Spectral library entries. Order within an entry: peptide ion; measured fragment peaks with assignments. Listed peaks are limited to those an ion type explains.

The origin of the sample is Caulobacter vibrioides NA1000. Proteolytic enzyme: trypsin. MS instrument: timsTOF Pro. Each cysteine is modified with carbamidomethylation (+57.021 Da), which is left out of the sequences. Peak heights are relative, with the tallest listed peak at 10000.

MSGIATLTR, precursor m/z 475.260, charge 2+
561.333 10000 y5 / 818.475 6807 y8 / 731.438 6094 y7 /
490.296 3906 y4 / 674.419 870 y6 / 361.189 655 a4 /
372.224 447 y3-17 / 800.449 437 y8-18 / 389.255 433 y3 /
259.140 378 y2-17 / 473.273 305 y4-17 / 276.097 277 b3 /
389.179 232 b4 / 329.183 229 SGIA internal / 714.417 218 y7-17
Confidence: high

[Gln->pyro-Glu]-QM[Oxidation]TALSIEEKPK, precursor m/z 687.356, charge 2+
830.457 10000 y7 / 431.155 4258 b4 / 743.426 3845 y6 /
544.241 3130 b5 / 655.349 2700 prec-64^2+ / 360.117 2666 b3 /
459.202 1718 SIEE internal / 372.259 1646 y3 / 413.145 1646 b4-18 /
342.105 1377 b3-18 / 631.276 894 b6 / 812.446 805 y7-18 /
558.313 787 y10^2+ / 1014.575 698 y9 / 943.530 626 y8 /
403.160 590 a4 / 472.270 555 y8^2+
Confidence: high

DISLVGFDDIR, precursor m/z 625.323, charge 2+
722.346 10000 y6 / 821.411 6855 y7 / 411.221 2849 b4-18 /
1021.526 2737 y9 / 316.148 2527 b3 / 934.501 2137 y8 /
665.325 655 y5 / 229.116 433 b2 / 201.126 367 a2 /
403.233 311 y3 / 528.301 283 b5 / 648.306 267 y5-17 /
732.381 255 b7 / 320.124 200 GFD internal / 518.267 200 y4 /
804.392 200 y7-17 / 298.139 189 b3-18
Confidence: high

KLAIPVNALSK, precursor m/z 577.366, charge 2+
728.429 10000 y7 / 1153.729 9556 prec / 912.552 2734 y9 /
841.512 1384 y8 / 1025.640 1046 y10 / 568.854 559 prec-17^2+ /
1007.621 523 b10 / 311.170 513 PVN internal / 347.227 421 y3 /
582.323 405 PVNALS internal / 504.307 385 b10^2+ / 382.207 364 PVNA internal /
532.316 344 y5 / 296.193 246 b3-17
Confidence: high

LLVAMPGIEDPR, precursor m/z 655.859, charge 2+
783.396 10000 y7 / 985.471 2554 y9 / 914.434 2524 y8 /
397.279 2131 b4 / 272.169 1991 y2 / 1084.538 1727 y10 /
512.231 1560 PGIED internal / 326.242 1383 b3 / 686.339 912 y6 /
415.235 575 LVAM internal / 227.171 552 b2 / 528.321 463 b5 /
629.324 367 y5 / 369.285 219 a4 / 625.366 219 b6 /
392.202 215 y7^2+ / 397.204 208 PGIE internal / 457.721 204 y8^2+ /
284.195 200 LVA internal / 1067.522 196 y10-17 / 896.427 148 y8-18
Confidence: high